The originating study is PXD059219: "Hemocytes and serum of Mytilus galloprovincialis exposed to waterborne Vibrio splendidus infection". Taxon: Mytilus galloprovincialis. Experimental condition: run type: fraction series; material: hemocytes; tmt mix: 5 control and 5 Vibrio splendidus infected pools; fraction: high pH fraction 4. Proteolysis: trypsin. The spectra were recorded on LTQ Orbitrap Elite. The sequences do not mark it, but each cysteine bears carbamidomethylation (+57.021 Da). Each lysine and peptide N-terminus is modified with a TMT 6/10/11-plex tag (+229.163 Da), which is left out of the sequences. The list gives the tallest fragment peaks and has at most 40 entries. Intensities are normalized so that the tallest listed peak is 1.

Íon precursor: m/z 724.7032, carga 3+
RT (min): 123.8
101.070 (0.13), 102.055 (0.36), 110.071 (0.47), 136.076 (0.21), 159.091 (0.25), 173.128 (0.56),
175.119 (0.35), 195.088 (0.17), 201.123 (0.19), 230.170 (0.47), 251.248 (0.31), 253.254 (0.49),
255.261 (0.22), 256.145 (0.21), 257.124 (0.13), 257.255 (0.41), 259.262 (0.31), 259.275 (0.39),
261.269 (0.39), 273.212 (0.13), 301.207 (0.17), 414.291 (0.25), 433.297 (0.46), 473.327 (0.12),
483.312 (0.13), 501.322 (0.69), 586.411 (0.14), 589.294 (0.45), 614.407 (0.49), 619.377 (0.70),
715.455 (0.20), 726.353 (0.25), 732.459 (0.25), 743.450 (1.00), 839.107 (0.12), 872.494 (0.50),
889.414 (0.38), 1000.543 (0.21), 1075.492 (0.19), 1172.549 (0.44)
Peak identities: {"175.119": "y1 +R", "589.294": "y5", "726.353": "y6 +H", "889.414": "y7 +Y", "1075.492": "y8 +W", "1172.549": "y9 +P", "301.207": "b1 +A", "414.291": "b2 +L", "501.322": "b3 +S", "614.407": "b4 +L", "743.450": "b5 +E", "872.494": "b6 +E", "1000.543": "b7 +Q", "483.312": "b3-18", "273.212": "a1", "473.327": "a3", "586.411": "a4", "715.455": "a5", "173.128": "internal-LS-28", "195.088": "internal-HG", "201.123": "internal-LS", "101.070": "immonium Q", "102.055": "immonium E", "110.071": "immonium H", "136.076": "immonium Y", "159.091": "immonium W", "230.170": "cleaved tag"}
Call: ALSLEEQPWYHGEIDR (very high)
Modifications: only the fixed ones | Elemental formula: C95[13C]4H147N24[15N]O30 | Backbone bonds with an ion: 12 of 15 | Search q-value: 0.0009 | Source protein: B-cell linker protein (MGAL_10B006980, A0A8B6CZQ8) | Observed mass: 2171.088 Da | Residues whose order the peaks leave open: G12-D15